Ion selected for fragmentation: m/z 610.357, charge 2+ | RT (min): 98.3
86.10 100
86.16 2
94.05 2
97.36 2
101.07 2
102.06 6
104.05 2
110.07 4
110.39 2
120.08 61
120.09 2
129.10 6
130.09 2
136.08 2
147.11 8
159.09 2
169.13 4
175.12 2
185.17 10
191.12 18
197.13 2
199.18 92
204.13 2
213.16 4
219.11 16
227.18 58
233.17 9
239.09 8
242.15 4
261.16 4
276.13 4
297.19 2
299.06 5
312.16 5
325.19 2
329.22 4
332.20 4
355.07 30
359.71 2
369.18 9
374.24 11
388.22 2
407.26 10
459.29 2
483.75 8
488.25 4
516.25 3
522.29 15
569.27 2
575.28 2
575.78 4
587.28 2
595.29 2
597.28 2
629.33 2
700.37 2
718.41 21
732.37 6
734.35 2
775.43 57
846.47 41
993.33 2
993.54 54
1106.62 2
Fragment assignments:
  147.11 y1+ +K
  407.26 y3+ +FL
  522.29 y4+ +D
  718.41 y6+ +PV
  359.71 y6++
  775.43 y7+ +G
  388.22 y7++
  846.47 y8+ +A
  993.54 y9+ +F
  1106.62 y10+ +L
  227.18 b2+ +LL
  374.24 b3+ +F
  129.10 y1-H2O+
  130.09 y1-NH3+
  199.18 a2+
  169.13 int. PV-CO
  191.12 int. FA-CO
  197.13 int. PV
  219.11 int. FA
  233.17 int. LF-CO
  261.16 int. LF
  276.13 int. FAG
  312.16 int. PVD
  325.19 int. AGPV
  332.20 int. LFA
  369.18 int. GPVD
  86.10 Imm-L/I
  120.08 Imm-F
First choice: LLFAGPVDFLK [confident, 99%]
Matched intensity: 81%
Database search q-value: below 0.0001
Organism: Paracoccus denitrificans
Measured neutral mass: 1218.699 Da

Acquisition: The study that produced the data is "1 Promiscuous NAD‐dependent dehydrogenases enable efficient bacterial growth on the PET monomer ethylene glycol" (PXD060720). The analysed material came from Paracoccus denitrificans SD1. Conditions of this sample: material: cells. The protease used was trypsin. Mass spectrometer Orbitrap Exploris 480, fragmentation HCD.